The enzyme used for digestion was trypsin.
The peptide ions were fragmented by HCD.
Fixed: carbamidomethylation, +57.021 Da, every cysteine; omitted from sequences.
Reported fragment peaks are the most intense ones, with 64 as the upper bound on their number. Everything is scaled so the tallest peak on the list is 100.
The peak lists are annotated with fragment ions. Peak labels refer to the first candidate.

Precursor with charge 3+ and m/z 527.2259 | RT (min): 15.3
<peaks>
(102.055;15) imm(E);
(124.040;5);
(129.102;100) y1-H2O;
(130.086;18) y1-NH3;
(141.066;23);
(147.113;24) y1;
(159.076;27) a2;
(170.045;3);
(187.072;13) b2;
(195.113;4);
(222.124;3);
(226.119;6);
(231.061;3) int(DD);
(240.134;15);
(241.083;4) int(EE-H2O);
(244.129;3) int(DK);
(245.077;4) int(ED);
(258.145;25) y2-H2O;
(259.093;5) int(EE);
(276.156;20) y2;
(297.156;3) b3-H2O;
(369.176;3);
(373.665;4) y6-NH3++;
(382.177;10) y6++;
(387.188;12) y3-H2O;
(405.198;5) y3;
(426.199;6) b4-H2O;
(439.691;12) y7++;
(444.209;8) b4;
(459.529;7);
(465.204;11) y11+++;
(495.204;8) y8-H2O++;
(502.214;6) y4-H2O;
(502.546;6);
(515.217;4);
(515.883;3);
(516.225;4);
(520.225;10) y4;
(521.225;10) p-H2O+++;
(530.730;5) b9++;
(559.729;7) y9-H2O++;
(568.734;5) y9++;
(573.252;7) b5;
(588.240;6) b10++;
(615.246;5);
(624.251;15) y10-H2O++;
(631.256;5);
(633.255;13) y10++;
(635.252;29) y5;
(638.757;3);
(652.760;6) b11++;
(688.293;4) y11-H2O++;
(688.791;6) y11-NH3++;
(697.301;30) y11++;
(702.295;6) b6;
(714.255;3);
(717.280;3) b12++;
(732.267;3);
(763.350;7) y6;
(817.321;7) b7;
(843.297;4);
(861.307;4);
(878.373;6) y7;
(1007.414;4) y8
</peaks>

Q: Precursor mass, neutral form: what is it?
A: Neutral mass = 3 × (m/z − 1.00728) = 1578.656 Da.

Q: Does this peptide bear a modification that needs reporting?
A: No, there is none to report.

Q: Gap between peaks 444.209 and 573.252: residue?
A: A residue mass of 129.043, that of glutamate (E), matches the observed gap of 129.043.

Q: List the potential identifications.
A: GEKEEEDKDDEEK (confidence 99%)